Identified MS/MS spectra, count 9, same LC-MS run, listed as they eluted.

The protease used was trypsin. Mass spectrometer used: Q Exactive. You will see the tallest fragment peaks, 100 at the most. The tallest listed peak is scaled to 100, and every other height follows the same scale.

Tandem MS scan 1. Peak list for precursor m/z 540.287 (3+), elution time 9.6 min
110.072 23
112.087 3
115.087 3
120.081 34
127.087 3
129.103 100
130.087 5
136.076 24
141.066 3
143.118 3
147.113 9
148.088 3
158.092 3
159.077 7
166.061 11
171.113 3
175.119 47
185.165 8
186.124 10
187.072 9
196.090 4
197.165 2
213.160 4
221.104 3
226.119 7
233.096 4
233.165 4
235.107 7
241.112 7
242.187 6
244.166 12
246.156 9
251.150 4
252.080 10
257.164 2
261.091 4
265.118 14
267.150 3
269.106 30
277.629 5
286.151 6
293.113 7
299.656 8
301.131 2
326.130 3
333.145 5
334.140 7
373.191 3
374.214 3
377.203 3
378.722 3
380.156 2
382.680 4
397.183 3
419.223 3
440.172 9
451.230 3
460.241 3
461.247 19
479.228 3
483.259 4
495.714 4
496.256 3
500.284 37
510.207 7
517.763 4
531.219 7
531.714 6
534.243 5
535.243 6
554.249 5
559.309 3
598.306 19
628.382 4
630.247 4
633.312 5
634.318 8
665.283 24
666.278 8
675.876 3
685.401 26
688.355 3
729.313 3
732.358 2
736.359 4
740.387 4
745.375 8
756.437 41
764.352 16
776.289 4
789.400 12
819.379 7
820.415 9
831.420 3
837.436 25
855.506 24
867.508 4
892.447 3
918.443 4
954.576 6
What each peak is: 110.07 (Imm-H); 112.09 (Imm-R-NH3); 158.09 (y1-NH3); 175.12 (y1); 241.11 (a2); 257.16 (AGK internal); 269.11 (b2); 326.13 (b3); 333.15 (b7++); 378.72 (y7++); 382.68 (b8++); 440.17 (b5); 483.26 (y4-NH3); 500.28 (y4); 628.38 (y5); 665.28 (b7); 675.88 (y14++); 685.40 (y6); 736.36 (a8); 756.44 (y7); 764.35 (b8); 855.51 (y8); 954.58 (y9)
Rank 1: MHGGGPQVVAGKPLDR
Reliability: almost certain
Formula: C69H115N23O20S
Share of listed intensity explained: 35%
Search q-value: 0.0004
Observed mass: 1617.839 Da

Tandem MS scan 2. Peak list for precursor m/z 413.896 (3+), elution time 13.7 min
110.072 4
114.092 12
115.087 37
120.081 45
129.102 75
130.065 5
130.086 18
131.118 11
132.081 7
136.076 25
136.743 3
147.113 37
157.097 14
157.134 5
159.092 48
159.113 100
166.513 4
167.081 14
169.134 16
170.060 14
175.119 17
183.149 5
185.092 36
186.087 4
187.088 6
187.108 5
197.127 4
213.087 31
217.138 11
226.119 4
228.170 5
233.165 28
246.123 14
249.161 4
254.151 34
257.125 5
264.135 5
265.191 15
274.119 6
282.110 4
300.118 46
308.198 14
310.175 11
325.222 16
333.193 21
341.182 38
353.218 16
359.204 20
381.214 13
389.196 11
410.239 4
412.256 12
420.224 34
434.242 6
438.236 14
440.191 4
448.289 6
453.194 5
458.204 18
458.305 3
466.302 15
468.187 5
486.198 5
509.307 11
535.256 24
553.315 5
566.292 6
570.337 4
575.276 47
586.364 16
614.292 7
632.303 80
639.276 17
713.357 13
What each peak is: 129.10 (y1-H2O); 130.09 (y1-NH3); 147.11 (y1); 159.09 (Imm-W); 228.17 (b2); 282.11 (PDS-H2O internal); 300.12 (PDS internal); 308.20 (b3-NH3); 325.22 (b3); 333.19 (y2); 353.22 (b7++); 381.21 (PSPV internal); 410.24 (KPSP internal); 412.26 (b4); 420.22 (y3); 486.20 (PDSW internal); 509.31 (b5); 535.26 (y4); 614.29 (y5-H2O); 632.30 (y5); 713.36 (y6-H2O)
Rank 1: VKPSPVPDSWK
Reliability: almost certain
Formula: C58H90N14O16
Share of listed intensity explained: 39%
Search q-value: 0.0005
Observed mass: 1238.666 Da

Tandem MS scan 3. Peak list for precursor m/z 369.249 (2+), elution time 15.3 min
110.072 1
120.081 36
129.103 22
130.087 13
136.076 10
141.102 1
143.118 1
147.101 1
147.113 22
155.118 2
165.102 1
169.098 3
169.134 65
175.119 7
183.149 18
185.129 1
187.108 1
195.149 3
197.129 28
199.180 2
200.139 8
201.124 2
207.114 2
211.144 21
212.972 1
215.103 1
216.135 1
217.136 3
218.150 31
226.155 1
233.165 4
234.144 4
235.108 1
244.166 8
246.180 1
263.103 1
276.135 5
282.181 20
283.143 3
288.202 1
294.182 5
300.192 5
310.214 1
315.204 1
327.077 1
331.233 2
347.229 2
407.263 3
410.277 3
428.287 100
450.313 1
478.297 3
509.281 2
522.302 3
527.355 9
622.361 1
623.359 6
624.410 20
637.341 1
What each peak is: 129.10 (y1-H2O); 130.09 (y1-NH3); 147.11 (y1); 169.13 (PV-CO internal); 183.15 (a2); 185.13 (IA internal); 197.13 (PV internal); 200.14 (y2-H2O); 201.12 (y2-NH3); 211.14 (b2); 218.15 (y2); 282.18 (PIA internal); 294.18 (PVP internal); 310.21 (b3); 331.23 (y3); 407.26 (b4); 410.28 (y4-H2O); 428.29 (y4); 527.36 (y5); 624.41 (y6)
Rank 1: IPVPIAK
Reliability: almost certain
Formula: C36H64N8O8
Share of listed intensity explained: 74%
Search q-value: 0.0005
Observed mass: 736.483 Da

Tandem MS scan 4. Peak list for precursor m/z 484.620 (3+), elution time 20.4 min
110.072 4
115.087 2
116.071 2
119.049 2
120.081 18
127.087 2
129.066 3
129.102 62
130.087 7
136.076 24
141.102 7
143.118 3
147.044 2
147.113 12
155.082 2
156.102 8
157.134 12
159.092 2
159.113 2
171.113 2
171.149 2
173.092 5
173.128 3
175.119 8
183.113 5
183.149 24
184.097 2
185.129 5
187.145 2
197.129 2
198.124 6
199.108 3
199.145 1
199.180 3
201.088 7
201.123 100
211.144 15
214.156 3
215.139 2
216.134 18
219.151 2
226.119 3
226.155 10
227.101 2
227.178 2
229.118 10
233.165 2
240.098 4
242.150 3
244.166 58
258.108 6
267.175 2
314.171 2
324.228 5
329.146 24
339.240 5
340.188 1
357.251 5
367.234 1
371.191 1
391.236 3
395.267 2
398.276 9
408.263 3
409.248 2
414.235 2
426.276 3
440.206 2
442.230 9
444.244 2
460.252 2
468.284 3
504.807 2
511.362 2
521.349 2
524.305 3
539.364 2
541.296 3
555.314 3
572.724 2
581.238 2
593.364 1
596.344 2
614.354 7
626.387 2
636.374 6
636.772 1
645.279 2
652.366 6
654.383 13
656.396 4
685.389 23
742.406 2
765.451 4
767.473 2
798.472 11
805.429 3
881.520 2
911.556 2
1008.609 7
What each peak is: 129.10 (y1-H2O); 130.09 (y1-NH3); 147.11 (y1); 201.12 (a2); 226.16 (y2-H2O); 229.12 (b2); 244.17 (y2); 314.17 (IAE internal); 324.23 (PII internal); 329.15 (AEQ internal); 339.24 (y3-H2O); 357.25 (y3); 371.19 (EQI internal); 395.27 (PIIA internal); 442.23 (IAEQ internal); 444.24 (b4); 468.28 (y4-NH3); 504.81 (y9++); 524.31 (PIIAE internal); 541.30 (b5); 596.34 (y5-H2O); 614.35 (y5); 626.39 (a6); 636.37 (b6-H2O); 652.37 (PIIAEQ internal); 654.38 (b6); 685.39 (y6); 767.47 (b7); 798.47 (y7); 911.56 (y8); 1008.61 (y9)
Rank 1: DISKPIIAEQIPK
Reliability: almost certain
Formula: C66H114N16O20
Share of listed intensity explained: 57%
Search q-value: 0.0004
Observed mass: 1450.838 Da

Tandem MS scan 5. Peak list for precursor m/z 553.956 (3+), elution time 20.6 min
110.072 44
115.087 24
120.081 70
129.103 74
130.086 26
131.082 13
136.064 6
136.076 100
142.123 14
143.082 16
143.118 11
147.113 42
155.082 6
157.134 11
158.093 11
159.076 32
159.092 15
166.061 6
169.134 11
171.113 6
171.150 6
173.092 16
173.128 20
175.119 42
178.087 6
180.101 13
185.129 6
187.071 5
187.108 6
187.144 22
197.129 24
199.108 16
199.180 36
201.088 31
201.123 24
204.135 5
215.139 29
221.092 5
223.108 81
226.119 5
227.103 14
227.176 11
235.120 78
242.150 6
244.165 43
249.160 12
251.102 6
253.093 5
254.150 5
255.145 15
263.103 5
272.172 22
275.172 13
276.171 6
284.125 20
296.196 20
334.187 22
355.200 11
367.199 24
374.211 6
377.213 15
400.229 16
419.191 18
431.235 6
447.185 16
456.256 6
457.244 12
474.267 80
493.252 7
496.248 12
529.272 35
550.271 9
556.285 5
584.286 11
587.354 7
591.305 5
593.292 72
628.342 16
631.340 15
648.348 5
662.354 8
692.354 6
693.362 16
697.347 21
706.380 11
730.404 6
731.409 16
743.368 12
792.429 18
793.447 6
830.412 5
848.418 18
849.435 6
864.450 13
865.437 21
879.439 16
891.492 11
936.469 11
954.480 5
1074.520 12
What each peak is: 110.07 (Imm-H); 115.09 (a2); 120.08 (Imm-F); 129.10 (y1-H2O); 130.09 (y1-NH3); 136.08 (Imm-Y); 143.08 (b2); 147.11 (y1); 284.13 (PEG internal); 367.20 (y3); 447.19 (PEGY internal); 493.25 (b5); 496.25 (y4); 550.27 (b6); 593.29 (y5); 693.36 (y13-H2O++); 697.35 (b7); 706.38 (y6); 864.45 (y8); 865.44 (b9-H2O); 936.47 (b10-H2O); 954.48 (b10)
Rank 1: AANVHGFVSALPEGYK
Reliability: almost certain
Formula: C76H114N20O22
Share of listed intensity explained: 35%
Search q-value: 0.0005
Observed mass: 1658.846 Da

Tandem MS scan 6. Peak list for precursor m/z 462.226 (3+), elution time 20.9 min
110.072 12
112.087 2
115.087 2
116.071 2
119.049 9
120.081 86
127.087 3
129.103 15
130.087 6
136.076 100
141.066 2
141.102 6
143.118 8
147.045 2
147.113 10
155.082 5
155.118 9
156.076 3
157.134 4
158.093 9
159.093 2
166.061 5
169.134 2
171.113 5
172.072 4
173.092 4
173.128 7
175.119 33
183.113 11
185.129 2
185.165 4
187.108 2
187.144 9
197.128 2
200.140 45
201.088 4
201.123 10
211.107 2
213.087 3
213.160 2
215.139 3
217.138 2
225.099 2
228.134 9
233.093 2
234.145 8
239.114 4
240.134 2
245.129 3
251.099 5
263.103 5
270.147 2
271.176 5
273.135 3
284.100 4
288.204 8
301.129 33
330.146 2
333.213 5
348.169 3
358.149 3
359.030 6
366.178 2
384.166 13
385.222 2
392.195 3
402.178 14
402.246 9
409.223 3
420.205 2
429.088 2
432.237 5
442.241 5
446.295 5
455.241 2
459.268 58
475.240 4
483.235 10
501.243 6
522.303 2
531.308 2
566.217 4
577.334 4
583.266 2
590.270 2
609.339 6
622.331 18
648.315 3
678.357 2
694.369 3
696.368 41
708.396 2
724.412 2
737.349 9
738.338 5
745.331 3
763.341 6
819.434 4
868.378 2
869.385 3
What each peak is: 110.07 (Imm-H); 112.09 (Imm-R-NH3); 120.08 (Imm-F); 136.08 (Imm-Y); 158.09 (y1-NH3); 172.07 (GN internal); 173.13 (TV-CO internal); 175.12 (y1); 183.11 (TV-H2O internal); 200.14 (NL-CO internal); 201.12 (TV internal); 228.13 (NL internal); 239.11 (HT internal); 263.10 (FD internal); 271.18 (y2-NH3); 273.14 (a2); 288.20 (y2); 301.13 (b2); 384.17 (b3-H2O); 385.22 (y3-NH3); 402.18 (b3); 402.25 (y3); 442.24 (y4-NH3); 459.27 (y4); 483.24 (b4-H2O); 501.24 (b4); 622.33 (y5); 648.32 (b5); 745.33 (b6-H2O); 763.34 (b6)
Rank 1: YHTVFDYGNLR
Reliability: almost certain
Formula: C64H89N17O18
Share of listed intensity explained: 63%
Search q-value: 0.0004
Observed mass: 1383.656 Da

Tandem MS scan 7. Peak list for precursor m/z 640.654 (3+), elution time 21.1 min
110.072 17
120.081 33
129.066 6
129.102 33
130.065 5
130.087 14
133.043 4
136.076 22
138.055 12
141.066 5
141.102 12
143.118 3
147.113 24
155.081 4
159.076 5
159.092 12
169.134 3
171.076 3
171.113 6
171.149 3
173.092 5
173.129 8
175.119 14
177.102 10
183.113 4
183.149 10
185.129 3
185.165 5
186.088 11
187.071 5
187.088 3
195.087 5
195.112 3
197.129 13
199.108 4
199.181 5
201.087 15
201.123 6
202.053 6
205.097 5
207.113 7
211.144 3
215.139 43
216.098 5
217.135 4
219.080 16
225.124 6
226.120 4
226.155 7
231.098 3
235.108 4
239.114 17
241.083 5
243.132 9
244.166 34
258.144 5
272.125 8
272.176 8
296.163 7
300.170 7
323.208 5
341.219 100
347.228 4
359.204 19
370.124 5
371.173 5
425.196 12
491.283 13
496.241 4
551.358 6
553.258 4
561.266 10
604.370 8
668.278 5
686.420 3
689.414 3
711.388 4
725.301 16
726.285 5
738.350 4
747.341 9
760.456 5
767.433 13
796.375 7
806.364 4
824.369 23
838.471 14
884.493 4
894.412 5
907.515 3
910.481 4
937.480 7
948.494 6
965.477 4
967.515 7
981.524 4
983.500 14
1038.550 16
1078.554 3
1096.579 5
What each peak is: 110.07 (Imm-H); 129.10 (y1-H2O); 130.09 (y1-NH3); 133.04 (Imm-C(cam)); 147.11 (y1); 159.09 (Imm-W); 171.11 (y3++); 226.16 (y2-H2O); 239.11 (b2); 244.17 (y2); 272.13 (DGV internal); 323.21 (y3-H2O); 341.22 (y3); 371.17 (C[+57.0215]PI internal); 425.20 (b3); 551.36 (y5); 553.26 (b4); 668.28 (b5); 711.39 (y6); 725.30 (b6); 796.38 (a7); 806.36 (b7-H2O); 824.37 (b7); 983.50 (y9); 1096.58 (y10)
Rank 1: THWQDGVLGTNC[+57.0215]PIPPK
Reliability: almost certain
Formula: C85H130N24O25S
Share of listed intensity explained: 40%
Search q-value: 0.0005
Observed mass: 1918.940 Da

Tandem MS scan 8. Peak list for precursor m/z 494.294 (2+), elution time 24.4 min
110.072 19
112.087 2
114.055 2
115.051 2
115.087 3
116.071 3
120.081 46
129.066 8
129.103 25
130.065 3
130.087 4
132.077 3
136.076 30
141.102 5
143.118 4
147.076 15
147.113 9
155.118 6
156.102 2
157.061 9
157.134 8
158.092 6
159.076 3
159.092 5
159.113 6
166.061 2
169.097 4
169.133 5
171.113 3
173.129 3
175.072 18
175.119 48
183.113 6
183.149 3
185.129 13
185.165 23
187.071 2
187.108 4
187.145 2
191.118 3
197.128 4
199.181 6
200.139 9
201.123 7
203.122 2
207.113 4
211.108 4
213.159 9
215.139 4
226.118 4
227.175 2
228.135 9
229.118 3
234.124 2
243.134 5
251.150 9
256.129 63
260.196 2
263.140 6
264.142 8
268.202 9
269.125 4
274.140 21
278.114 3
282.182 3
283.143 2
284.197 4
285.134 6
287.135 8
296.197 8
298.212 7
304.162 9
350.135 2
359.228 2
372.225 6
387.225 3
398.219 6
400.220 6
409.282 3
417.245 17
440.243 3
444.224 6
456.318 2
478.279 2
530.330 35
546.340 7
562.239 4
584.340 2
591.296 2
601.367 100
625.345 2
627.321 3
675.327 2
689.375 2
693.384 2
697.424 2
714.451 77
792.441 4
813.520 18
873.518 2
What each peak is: 112.09 (Imm-R-NH3); 147.08 (a2); 157.06 (b2-H2O); 157.13 (IA-CO internal); 158.09 (y1-NH3); 159.11 (SV-CO internal); 169.10 (SV-H2O internal); 175.07 (b2); 175.12 (y1); 185.13 (IA internal); 185.17 (VI-CO internal); 187.11 (SV internal); 199.18 (LI-CO internal); 213.16 (VI internal); 215.14 (IE-CO internal); 227.18 (LI internal); 243.13 (IE internal); 256.13 (b3-H2O); 274.14 (b3); 284.20 (VIA internal); 287.14 (y2-NH3); 298.21 (IAL internal); 304.16 (y2); 359.23 (a4); 387.23 (b4); 400.22 (y3-NH3); 417.25 (y3); 530.33 (y4); 584.34 (y5-NH3); 601.37 (y5); 697.42 (y6-NH3); 714.45 (y6); 813.52 (y7)
Rank 1: SSVIALIER
Reliability: almost certain
Formula: C43H78N12O14
Share of listed intensity explained: 59%
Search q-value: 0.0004
Observed mass: 986.573 Da

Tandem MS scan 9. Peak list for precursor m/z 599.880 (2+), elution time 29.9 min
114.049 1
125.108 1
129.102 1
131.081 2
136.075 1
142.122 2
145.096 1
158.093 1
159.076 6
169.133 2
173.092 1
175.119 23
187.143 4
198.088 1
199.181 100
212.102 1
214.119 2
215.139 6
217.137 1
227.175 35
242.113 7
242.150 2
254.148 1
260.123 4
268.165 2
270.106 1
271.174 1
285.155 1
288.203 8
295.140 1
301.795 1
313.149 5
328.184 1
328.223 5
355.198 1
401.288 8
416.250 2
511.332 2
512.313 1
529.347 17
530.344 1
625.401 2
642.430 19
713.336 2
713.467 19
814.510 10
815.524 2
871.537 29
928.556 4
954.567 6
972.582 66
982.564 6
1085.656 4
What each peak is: 131.08 (TG-CO internal); 145.10 (TA-CO internal); 158.09 (y1-NH3); 159.08 (TG internal); 173.09 (TA internal); 175.12 (y1); 187.14 (IT-CO internal); 199.18 (a2); 215.14 (IT internal); 227.18 (b2); 242.11 (TGT-H2O internal); 242.15 (LQ internal); 260.12 (TGT internal); 271.17 (y2-NH3); 288.20 (y2); 328.22 (b3); 401.29 (y3); 511.33 (y4-H2O); 529.35 (y4); 625.40 (y5-NH3); 642.43 (y5); 713.47 (y6); 814.51 (y7); 871.54 (y8); 954.57 (y9-H2O); 972.58 (y9)
Rank 1: LITGTALQLLR
Reliability: almost certain
Formula: C54H99N15O15
Share of listed intensity explained: 88%
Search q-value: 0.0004
Observed mass: 1197.745 Da